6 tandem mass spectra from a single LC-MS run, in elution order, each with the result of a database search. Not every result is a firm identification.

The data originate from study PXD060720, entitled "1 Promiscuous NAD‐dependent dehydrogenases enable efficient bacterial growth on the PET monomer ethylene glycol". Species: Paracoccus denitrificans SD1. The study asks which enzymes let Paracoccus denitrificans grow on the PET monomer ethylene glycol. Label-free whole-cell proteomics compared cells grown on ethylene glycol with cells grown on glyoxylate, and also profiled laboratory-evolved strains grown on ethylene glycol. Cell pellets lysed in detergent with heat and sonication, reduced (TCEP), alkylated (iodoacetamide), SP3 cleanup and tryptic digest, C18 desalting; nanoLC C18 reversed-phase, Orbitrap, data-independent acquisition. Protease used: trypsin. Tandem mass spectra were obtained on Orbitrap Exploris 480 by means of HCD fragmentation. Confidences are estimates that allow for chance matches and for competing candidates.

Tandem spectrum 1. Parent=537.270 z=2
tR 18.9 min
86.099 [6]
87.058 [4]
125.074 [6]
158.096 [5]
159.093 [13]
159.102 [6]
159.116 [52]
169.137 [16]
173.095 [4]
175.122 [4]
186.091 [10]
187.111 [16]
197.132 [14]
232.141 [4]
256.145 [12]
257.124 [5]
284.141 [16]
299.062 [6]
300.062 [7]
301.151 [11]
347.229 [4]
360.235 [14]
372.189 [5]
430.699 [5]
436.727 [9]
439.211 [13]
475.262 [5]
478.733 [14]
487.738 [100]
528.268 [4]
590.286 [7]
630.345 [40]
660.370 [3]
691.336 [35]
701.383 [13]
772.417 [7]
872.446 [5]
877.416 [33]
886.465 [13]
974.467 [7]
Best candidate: VPWTDDKGR (prob. 0.99)
Monoisotopic mass: 1072.5302 Da; Share of listed intensity explained: 51%
Assignments:
159.093,imm(W)
232.141,y2
256.145,int. PW-CO
284.141,int. PW
360.235,y3
430.699,y7-NH3++
439.211,y7++
475.262,y4
478.733,y8-H2O++
487.738,y8++
528.268,prec-H2O++
590.286,y5
691.336,y6
877.416,y7
974.467,y8
Likely interfering peptide: SVNAAPGESLK, 2+, precursor 536.78. Ions: b3 301.151, y3 347.229, b4 372.189, y6 630.345, y7 701.383, y8 772.417, y9 886.465

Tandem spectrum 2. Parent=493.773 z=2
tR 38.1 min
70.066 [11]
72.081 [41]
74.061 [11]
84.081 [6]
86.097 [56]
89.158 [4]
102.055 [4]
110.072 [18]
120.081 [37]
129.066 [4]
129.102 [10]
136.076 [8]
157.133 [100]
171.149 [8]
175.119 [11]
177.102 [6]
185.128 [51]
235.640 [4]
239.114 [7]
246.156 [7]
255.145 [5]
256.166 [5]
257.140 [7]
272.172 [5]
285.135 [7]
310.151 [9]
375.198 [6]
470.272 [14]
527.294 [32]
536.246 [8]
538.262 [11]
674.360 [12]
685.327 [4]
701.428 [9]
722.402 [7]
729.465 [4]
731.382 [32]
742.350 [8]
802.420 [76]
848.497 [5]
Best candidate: AIAGFGPTPR (prob. 0.99)
Monoisotopic mass: 985.5345 Da; Share of listed intensity explained: 69%
Assignments:
70.066,imm(P)
74.061,imm(T)
86.097,imm(L/I)
120.081,imm(F)
129.066,int. AG
157.133,a2
175.119,y1
185.128,b2
255.145,y2-NH3
256.166,b3
272.172,y2
470.272,y4
527.294,y5
674.360,y6
731.382,y7
802.420,y8

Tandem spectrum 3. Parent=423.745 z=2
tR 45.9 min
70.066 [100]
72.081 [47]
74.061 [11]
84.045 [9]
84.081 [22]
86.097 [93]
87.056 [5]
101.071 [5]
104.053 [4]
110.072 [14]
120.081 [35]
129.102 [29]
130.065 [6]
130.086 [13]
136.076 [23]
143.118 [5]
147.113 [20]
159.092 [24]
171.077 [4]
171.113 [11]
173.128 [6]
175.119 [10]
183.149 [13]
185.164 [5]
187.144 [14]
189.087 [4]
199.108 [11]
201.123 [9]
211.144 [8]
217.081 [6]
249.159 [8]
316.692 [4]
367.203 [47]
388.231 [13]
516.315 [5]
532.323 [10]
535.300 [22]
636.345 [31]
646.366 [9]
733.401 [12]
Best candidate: LPTFGVGR (prob. 0.99)
Monoisotopic mass: 845.4759 Da; Share of listed intensity explained: 64%
Assignments:
70.066,imm(P)
72.081,imm(V)
74.061,imm(T)
86.097,imm(L/I)
120.081,imm(F)
171.113,int. PT-CO
175.119,y1
183.149,a2
199.108,int. PT
211.144,b2
367.203,y7++
388.231,y4
535.300,y5
636.345,y6
733.401,y7

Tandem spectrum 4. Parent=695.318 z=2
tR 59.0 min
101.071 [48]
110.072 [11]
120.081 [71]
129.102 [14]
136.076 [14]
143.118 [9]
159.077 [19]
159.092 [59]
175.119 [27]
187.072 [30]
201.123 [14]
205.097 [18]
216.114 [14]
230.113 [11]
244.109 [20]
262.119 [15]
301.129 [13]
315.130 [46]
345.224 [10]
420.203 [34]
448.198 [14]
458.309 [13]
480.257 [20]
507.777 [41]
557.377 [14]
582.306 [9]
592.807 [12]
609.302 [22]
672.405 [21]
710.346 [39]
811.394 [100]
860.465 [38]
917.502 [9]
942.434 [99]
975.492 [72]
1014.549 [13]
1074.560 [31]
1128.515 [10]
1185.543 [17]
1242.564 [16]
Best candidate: FGGWMTTEYAAR (prob. 0.99)
Monoisotopic mass: 1388.6183 Da; Share of listed intensity explained: 55%
Assignments:
120.081,imm(F)
136.076,imm(Y)
159.092,imm(W)
175.119,y1
205.097,b2
244.109,b3-H2O
262.119,b3
301.129,int. GGW
420.203,a4
448.198,b4
480.257,y4
609.302,y5
710.346,y6
811.394,y7
942.434,y8
1128.515,y9
1185.543,y10
1242.564,y11
Likely interfering peptide: GEQVDGMDVLAVR, 2+, precursor 694.84. Ions: b2 187.072, b3 315.130, y3 345.224, y4 458.309, y5 557.377, y6 672.405, y8 860.465, y9 975.492, y10 1074.560

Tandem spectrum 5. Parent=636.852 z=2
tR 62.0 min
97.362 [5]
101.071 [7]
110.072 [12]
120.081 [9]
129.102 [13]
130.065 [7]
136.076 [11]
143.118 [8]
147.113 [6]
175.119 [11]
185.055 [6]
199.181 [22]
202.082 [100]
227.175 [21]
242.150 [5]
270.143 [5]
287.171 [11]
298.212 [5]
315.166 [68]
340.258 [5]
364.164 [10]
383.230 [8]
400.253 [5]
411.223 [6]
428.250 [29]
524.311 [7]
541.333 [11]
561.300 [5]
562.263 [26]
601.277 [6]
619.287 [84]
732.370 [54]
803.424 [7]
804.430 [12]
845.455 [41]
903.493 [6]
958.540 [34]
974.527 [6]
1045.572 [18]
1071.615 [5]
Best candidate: SNILLIGPTGCGK (prob. 0.90)
Assignments:
129.102,y1-H2O
147.113,y1
185.055,b2-NH3
199.181,int. IL-CO
202.082,b2
227.175,int. IL
287.171,a3
315.166,b3
340.258,int. ILL
364.164,y4
400.253,a4
411.223,b4-NH3
428.250,b4
524.311,b5-NH3
541.333,b5
562.263,y6
601.277,y7-H2O
619.287,y7
732.370,y8
845.455,y9
958.540,y10
1071.615,y11

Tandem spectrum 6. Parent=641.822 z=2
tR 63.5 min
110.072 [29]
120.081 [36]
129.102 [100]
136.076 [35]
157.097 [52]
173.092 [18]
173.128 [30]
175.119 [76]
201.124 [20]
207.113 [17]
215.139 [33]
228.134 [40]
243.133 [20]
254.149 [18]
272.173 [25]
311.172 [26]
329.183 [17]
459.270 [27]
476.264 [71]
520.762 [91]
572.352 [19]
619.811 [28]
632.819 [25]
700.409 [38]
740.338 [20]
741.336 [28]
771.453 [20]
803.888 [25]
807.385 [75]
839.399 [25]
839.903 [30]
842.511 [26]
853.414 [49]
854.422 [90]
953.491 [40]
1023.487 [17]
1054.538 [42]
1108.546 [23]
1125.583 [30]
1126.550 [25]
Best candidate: KKYEEEVVCR (prob. 0.60)
Assignments:
136.076,imm(Y)
175.119,y1
476.264,y4
632.819,prec-H2O++
807.385,b6
1108.546,b9